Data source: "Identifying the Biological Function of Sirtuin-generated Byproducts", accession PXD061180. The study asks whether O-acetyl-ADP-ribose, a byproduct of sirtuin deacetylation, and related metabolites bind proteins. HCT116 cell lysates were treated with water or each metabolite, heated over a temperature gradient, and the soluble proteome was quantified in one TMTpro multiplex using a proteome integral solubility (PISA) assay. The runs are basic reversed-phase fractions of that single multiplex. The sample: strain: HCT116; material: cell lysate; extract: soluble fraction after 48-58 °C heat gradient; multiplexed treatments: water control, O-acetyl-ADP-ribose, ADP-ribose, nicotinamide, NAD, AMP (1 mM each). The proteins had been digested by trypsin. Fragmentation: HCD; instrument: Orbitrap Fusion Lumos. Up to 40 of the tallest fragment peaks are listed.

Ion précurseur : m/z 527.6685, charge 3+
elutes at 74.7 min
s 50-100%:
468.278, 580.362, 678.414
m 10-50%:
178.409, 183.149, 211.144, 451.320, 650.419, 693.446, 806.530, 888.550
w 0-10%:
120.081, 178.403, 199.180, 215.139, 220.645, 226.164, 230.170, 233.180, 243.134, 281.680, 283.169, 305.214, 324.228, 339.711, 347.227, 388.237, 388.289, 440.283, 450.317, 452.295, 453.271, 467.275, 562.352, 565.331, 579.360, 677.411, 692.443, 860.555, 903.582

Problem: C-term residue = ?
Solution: K (lysine).

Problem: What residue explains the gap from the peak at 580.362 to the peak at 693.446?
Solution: Measured gap 113.084 versus residue mass 113.084: a match to leucine or isoleucine (L/I).

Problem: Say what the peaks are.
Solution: int(PL-CO) (183.15); int(PL) (211.14); int(IE-CO) (215.14); y1++ (226.16); int(IE) (243.13); y2-H2O++ (281.68); cleaved tag (305.21); int(LPL) (324.23); y3++ (347.23); a1 (440.28); y1 (451.32); y5++ (452.30); int(PLIE) (453.27); b1 (468.28); y2-H2O (562.35); b2 (565.33); y2 (580.36); a3 (650.42); b3 (678.41); y3 (693.45); y4 (806.53); a5 (860.56); b5 (888.55); y5 (903.58)

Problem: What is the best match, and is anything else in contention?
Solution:
#1 [TMTpro]-YPLPLIEK[TMTpro], 0.99

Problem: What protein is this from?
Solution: NADH-cytochrome b5 reductase 2 (CYB5R2, Q6BCY4), residues 18 to 25.

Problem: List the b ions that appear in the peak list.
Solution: b1, b2, b3 and b5.